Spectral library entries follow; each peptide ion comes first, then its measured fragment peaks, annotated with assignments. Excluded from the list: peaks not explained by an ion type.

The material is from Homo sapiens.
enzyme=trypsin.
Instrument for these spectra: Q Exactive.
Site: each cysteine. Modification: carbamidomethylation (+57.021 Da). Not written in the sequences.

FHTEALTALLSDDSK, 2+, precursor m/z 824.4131
102.056 3 imm E
110.072 20 imm H
120.081 4 imm F
129.102 9 y1-H2O
147.113 4 y1
234.146 18 y2
257.140 12 a2
285.135 100 b2
318.095 3 SDD internal
368.171 3 b3-H2O
386.183 13 b3
464.200 4 y4
515.224 8 b4
551.229 18 y5
586.261 4 b5
664.318 14 y6
742.374 11 y14-NH3(2+)
750.883 8 y14(2+)
777.393 5 y7
815.406 14 precursor-H2O(2+)
848.434 5 y8
949.480 12 y9
1062.554 4 y10
1133.597 4 y11
1262.655 6 y12
1363.694 17 y13
Reliability: 99%

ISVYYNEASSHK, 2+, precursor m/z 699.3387
110.072 11 imm H
129.102 8 y1-H2O
130.086 3 y1-NH3
136.076 72 imm Y
147.113 12 y1
159.113 23 SV-CO internal
173.129 32 a2
183.113 25 b2-H2O
187.108 16 SV internal
201.123 55 b2
225.098 9 SH internal
235.144 29 VY-CO internal
244.094 3 NE internal
263.139 14 VY internal
266.162 11 y2-H2O
282.181 75 b3-H2O
284.172 24 y2
299.139 24 YY-CO internal
300.192 19 b3
315.132 2 NEA internal
327.133 9 YY internal
332.163 3 SVY-H2O internal
350.171 15 SVY internal
371.204 17 y3
435.260 10 a4
440.224 5 y4-H2O
441.177 4 YYN internal
458.238 23 y4
459.700 3 y8-NH3(2+)
463.255 6 b4
468.216 9 y8(2+)
529.274 28 y5
549.745 28 y9(2+)
599.280 13 y10(2+)
640.306 5 y6-H2O
642.794 10 y11(2+)
658.316 18 y6
754.346 6 y7-H2O
755.331 9 y7-NH3
772.359 68 y7
917.414 10 y8-H2O
918.402 7 y8-NH3
935.422 100 y8
1080.479 9 y9-H2O
1081.457 6 y9-NH3
1098.485 91 y9
1197.556 23 y10
1284.584 21 y11
Reliability: 99%

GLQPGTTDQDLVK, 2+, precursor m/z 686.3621
101.071 100 imm Q
129.102 5 y1-H2O
130.086 4 y1-NH3
143.118 59 a2
147.113 17 y1
171.113 43 b2
283.139 13 QPG internal
299.172 16 b3
528.272 5 y10-H2O(2+)
537.278 23 y10(2+)
592.306 4 y11-H2O(2+)
592.801 5 y11-NH3(2+)
602.351 12 y5
717.371 6 y6
818.424 6 y7
976.484 8 y9
1073.548 70 y10
Reliability: 99%

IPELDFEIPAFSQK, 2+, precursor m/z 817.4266
102.055 7 imm E
120.081 26 imm F
129.102 10 y1-H2O
147.113 12 y1
183.150 10 a2
199.108 14 PE-CO internal
211.145 11 b2
227.102 65 PE internal
258.145 9 y2-NH3
275.172 8 y2
340.188 52 b3
362.204 9 y3
455.214 30 PELD internal
677.360 100 y6
731.323 11 PELDFE internal
760.878 25 y13(2+)
790.439 26 y7
844.405 29 b7
919.488 13 y8
1066.546 10 y9
1181.571 29 y10
Reliability: 99%